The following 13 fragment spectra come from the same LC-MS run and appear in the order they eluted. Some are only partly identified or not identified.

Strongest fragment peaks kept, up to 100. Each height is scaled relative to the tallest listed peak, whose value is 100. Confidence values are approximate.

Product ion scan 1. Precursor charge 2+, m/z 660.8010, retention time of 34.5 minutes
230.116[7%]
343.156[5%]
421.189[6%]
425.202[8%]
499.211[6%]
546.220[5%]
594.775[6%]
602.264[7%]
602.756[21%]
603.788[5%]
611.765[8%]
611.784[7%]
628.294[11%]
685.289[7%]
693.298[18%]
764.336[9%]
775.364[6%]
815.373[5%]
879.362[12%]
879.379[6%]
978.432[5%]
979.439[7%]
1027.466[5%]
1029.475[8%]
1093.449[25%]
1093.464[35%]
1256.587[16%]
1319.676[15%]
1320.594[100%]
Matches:
* VQDVDAFHDM[Oxidation]K (near certain)
Calculated mass: 1319.5816 Da; Explained intensity: 37%; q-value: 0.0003
Annotation:
  693.30 y5
  764.34 y6 +A
  879.36 y7 +D
  978.43 y8 +V
  1093.46 y9 +D
  343.16 b3 +VQD
  628.29 b6 +VDA
  775.36 b7 +F
  1027.47 b9 +HD
  602.26 y10-H2O++
  602.76 y10-NH3++
  425.20 b4-NH3

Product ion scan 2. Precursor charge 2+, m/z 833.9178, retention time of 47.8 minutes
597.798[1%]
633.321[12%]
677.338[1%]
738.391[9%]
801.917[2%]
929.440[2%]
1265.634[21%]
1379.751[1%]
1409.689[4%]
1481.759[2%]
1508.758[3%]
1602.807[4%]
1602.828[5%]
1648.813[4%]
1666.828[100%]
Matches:
* ASVGSPPM[Oxidation]SVPHLDTR (very likely)
Calculated mass: 1665.8145 Da; Explained intensity: 90%; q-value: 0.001
Annotation:
  738.39 y6
  1265.63 y11
  633.32 y11++
  1409.69 y13 +GS
  1508.76 y14 +V
  929.44 b10
  801.92 precursor-CH4SO++
  1666.83 precursor

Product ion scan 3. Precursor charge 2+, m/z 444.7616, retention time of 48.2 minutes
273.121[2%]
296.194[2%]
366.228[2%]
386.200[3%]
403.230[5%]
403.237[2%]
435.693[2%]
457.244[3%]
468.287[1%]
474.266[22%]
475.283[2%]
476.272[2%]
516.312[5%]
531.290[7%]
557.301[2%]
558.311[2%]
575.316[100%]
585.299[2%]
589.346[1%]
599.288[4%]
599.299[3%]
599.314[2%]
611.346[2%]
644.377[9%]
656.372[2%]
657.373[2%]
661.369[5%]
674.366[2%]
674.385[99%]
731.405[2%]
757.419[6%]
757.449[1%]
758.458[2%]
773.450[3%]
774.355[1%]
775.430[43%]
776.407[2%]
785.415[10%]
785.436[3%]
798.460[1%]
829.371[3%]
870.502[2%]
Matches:
* LTVTALDR (near certain)
Calculated mass: 887.5076 Da; Explained intensity: 77%; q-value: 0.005
Annotation:
  403.23 y3 +LDR
  474.27 y4 +A
  575.32 y5 +T
  674.39 y6 +V
  775.43 y7 +T
  273.12 y2-NH3
  386.20 y3-NH3
  457.24 y4-NH3
  557.30 y5-H2O
  656.37 y6-H2O
  757.42 y7-H2O
  296.19 b3-H2O
  468.29 b5-H2O

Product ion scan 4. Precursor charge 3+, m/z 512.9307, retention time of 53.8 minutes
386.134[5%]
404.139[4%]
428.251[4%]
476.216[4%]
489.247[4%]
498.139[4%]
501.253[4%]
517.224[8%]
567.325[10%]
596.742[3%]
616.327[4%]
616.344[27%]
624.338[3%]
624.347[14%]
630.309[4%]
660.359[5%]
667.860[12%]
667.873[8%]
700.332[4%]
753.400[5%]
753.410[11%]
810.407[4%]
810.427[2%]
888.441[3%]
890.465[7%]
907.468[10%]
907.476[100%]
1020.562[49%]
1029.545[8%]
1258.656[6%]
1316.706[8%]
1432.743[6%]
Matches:
* DSSNLLPGHGGVLDR (near certain)
Calculated mass: 1535.7692 Da; Explained intensity: 74%; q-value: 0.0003
Annotation:
  616.34 y6
  753.40 y7 +H
  810.43 y8 +G
  907.48 y9 +P
  1020.56 y10 +L
  567.33 y11++ +L
  624.35 y12++ +N
  667.86 y13++ +S
  404.14 b4
  517.22 b5 +L
  630.31 b6 +L
  890.47 y9-NH3
  1316.71 y13-H2O
  386.13 b4-H2O
  428.25 internal-SNLL

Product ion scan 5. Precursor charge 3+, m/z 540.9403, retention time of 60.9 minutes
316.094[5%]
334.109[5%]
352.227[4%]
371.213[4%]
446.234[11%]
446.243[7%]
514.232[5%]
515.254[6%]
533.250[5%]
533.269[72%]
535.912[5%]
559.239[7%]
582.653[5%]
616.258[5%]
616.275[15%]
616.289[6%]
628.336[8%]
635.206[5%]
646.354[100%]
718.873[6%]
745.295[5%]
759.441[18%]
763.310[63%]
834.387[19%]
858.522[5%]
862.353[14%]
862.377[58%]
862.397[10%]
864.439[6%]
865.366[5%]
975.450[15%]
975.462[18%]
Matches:
* KDWEGM[Oxidation]VLLSSSPR (very likely)
Calculated mass: 1619.7977 Da; Explained intensity: 77%; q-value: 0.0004; From protein: Uncharacterized protein (A0A6M4B741)
Annotation:
  446.23 y4
  533.27 y5 +S
  646.35 y6 +L
  759.44 y7 +L
  616.28 b5
  763.31 b6 +M[Oxidation]
  862.38 b7 +V
  975.46 b8 +L
  515.25 y5-H2O
  371.21 y7-H2O++
  745.30 b6-H2O
  834.39 a7
  316.09 internal-EGM[Oxidation]-H2O
  334.11 internal-EGM[Oxidation]

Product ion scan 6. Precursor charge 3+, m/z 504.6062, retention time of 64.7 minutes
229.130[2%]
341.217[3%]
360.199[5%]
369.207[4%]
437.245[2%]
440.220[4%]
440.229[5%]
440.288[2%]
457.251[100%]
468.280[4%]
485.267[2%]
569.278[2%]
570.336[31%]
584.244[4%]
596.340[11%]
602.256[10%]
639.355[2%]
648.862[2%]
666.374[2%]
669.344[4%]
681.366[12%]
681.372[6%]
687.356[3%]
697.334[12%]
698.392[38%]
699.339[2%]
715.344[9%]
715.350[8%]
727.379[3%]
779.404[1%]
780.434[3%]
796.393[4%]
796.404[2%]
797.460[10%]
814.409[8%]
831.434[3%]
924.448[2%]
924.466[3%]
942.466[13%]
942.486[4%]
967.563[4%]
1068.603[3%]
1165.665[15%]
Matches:
* AGSMPTGLVQIPNAR (near certain)
Calculated mass: 1510.7926 Da; Explained intensity: 83%; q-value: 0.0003; From protein: Virion protein (A0A6M4B7P5)
Annotation:
  360.20 y3 +NAR
  457.25 y4 +P
  229.13 y4++
  570.34 y5 +I
  698.39 y6 +Q
  797.46 y7 +V
  967.56 y9 +GL
  1068.60 y10 +T
  1165.67 y11 +P
  648.86 y12++ +M
  602.26 b7
  715.34 b8 +L
  814.41 b9 +V
  942.47 b10 +Q
  440.23 y4-NH3
  681.37 y6-NH3
  780.43 y7-NH3
  584.24 b7-H2O
  697.33 b8-H2O
  796.40 b9-H2O
  924.47 b10-H2O
  341.22 internal-LVQ
  468.28 internal-PTGLV
  596.34 internal-PTGLVQ

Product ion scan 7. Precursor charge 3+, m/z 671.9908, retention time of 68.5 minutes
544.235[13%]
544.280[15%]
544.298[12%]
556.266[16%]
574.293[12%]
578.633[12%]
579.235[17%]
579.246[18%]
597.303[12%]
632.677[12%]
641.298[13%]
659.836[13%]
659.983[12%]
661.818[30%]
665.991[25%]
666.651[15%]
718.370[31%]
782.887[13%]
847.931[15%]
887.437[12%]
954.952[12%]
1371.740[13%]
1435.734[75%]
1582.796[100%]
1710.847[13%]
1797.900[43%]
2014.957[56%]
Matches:
* DTSQFLESLSM[Oxidation]SKPNTGR (very likely)
Calculated mass: 2012.9473 Da; Explained intensity: 60%; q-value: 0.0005; From protein: Baseplate (A0A6M4B767)
Annotation:
  544.28 y5
  597.30 y11++
  661.82 y12++ +E
  1435.73 y13 +L
  718.37 y13++
  1582.80 y14 +F
  1710.85 y15 +Q
  1797.90 y16 +S
  579.25 b5
  782.89 y14-H2O++
  665.99 precursor-H2O+++

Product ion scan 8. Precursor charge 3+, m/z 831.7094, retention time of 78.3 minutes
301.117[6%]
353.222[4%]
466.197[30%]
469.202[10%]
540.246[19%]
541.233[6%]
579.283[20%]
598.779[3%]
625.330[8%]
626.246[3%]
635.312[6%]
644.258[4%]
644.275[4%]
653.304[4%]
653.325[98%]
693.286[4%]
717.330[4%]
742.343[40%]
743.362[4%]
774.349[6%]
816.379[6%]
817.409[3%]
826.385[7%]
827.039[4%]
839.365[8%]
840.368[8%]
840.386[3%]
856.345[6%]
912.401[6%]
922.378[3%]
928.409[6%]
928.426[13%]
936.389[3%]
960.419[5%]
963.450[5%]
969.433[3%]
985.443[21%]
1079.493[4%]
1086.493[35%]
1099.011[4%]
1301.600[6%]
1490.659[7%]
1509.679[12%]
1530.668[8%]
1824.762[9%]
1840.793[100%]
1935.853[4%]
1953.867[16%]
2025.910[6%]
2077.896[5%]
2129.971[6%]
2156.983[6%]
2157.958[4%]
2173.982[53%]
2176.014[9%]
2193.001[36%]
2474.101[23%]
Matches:
* GGGEPAAIYFDNSQTGWYLGM[Oxidation]DK (near certain)
Calculated mass: 2492.0954 Da; Explained intensity: 69%; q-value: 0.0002; From protein: Tail fiber protein (A0AB39AI84)
Annotation:
  466.20 y4
  579.28 y5 +L
  742.34 y6 +Y
  928.43 y7 +W
  985.44 y8 +G
  1086.49 y9 +T
  1301.60 y11 +SQ
  1530.67 y13 +DN
  839.37 y14++ +F
  1840.79 y15 +Y
  1953.87 y16 +I
  2193.00 y19 +PAA
  301.12 b4
  469.20 b6 +PA
  540.25 b7 +A
  653.33 b8 +I
  816.38 b9 +Y
  963.45 b10 +F
  598.78 y10-H2O++
  912.40 y15-NH3++
  1935.85 y16-H2O
  635.31 b8-H2O
  1490.66 b15-H2O
  625.33 a8
  353.22 internal-PAAI

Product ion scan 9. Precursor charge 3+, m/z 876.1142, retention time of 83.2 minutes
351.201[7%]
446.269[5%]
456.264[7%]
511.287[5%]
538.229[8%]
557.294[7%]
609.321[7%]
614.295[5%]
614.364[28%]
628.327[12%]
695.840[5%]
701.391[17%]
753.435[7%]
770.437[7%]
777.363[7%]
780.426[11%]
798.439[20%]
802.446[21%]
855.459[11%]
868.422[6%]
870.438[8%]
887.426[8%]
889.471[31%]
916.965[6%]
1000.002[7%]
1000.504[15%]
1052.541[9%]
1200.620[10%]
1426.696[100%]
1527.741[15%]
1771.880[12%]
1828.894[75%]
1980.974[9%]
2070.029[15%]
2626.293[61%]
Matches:
* GAVDLTAGIGPFTPGGYYSTSPAAVTR (very likely)
Calculated mass: 2625.3075 Da; Explained intensity: 79%; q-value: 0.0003
Annotation:
  446.27 y4
  614.36 y6 +PA
  701.39 y7 +S
  351.20 y7++
  802.45 y8 +T
  889.47 y9 +S
  1052.54 y10 +Y
  1426.70 y14
  1527.74 y15 +T
  1771.88 y17 +PF
  1828.89 y18 +G
  1000.00 y20++ +GI
  2070.03 y21 +A
  557.29 b6
  628.33 b7 +A
  798.44 b9 +GI
  855.46 b10 +G
  1200.62 b13 +PFT
  1980.97 y20-H2O
  780.43 b9-H2O
  770.44 a9
  870.44 precursor-NH3+++
  538.23 internal-PGGYY
  1000.50 y20++ iso1

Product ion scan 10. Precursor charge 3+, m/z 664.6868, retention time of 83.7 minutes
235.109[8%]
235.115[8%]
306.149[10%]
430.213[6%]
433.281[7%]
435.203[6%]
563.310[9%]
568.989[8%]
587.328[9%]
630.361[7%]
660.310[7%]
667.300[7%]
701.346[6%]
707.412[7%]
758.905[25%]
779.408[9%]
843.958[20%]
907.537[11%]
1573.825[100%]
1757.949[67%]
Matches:
* SFAIGETEHLLSYGINLK (very likely)
Calculated mass: 1991.0364 Da; Explained intensity: 74%; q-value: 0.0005
Annotation:
  707.41 y6
  907.54 y8 +LS
  758.91 y13++
  1573.83 y14 +G
  843.96 y15++ +I
  1757.95 y16 +A
  235.11 b2 +SF
  306.15 b3 +A

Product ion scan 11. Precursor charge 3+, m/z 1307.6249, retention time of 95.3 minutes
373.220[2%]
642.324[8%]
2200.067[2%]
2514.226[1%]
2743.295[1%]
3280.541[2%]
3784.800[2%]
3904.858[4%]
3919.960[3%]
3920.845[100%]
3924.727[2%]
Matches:
* KIDENGYMTIEGC[Carbamidomethyl]PISSYGVFQYSAGQLGLPGDPTR (toss-up)
Annotation:
  373.22 y3 +PTR
  642.32 y6 +PGD
  2200.07 y21
  3920.85 precursor

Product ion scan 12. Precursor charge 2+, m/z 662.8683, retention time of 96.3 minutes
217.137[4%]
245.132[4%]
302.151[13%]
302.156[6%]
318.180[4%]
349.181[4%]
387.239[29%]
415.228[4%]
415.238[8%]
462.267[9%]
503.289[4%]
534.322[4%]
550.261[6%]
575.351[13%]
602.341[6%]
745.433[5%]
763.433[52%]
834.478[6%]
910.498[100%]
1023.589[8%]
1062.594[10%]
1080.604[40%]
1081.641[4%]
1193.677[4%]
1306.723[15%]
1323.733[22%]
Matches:
* MLGIFTSLLSSR (near certain)
Calculated mass: 1323.7221 Da; Explained intensity: 72%; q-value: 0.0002; From protein: Uncharacterized protein (A0A6M4B796)
Annotation:
  349.18 y3 +SSR
  462.27 y4 +L
  575.35 y5 +L
  763.43 y7 +TS
  910.50 y8 +F
  1023.59 y9 +I
  1080.60 y10 +G
  1193.68 y11 +L
  245.13 b2 +ML
  302.15 b3 +G
  415.24 b4 +I
  503.29 y9-H2O++
  1062.59 y10-H2O
  217.14 a2
  318.18 internal-GIF

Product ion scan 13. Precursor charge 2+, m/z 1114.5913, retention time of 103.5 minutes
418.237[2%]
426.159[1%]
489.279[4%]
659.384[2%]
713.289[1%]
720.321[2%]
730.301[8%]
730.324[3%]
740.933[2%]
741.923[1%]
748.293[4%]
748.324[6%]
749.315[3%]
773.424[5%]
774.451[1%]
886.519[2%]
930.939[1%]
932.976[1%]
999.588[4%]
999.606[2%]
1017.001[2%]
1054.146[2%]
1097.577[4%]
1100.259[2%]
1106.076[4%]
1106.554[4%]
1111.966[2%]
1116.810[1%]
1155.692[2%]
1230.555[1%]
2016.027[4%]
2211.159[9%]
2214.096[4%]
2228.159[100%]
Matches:
* ITC[Carbamidomethyl]TNGTPIDGVLINAVASVGR (very likely)
Calculated mass: 2227.1631 Da; Explained intensity: 69%; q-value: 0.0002; From protein: Tail fiber protein (A0A6M4B9N9)
Annotation:
  418.24 y4
  489.28 y5 +A
  659.38 y7 +AV
  773.42 y8 +N
  886.52 y9 +I
  999.59 y10 +L
  1155.69 y12 +GV
  740.93 y15++ +PID
  748.32 b7
  730.32 b7-H2O
  1106.08 precursor-NH3++
  2228.16 precursor

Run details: The digesting enzyme was trypsin. MS instrument: timsTOF HT.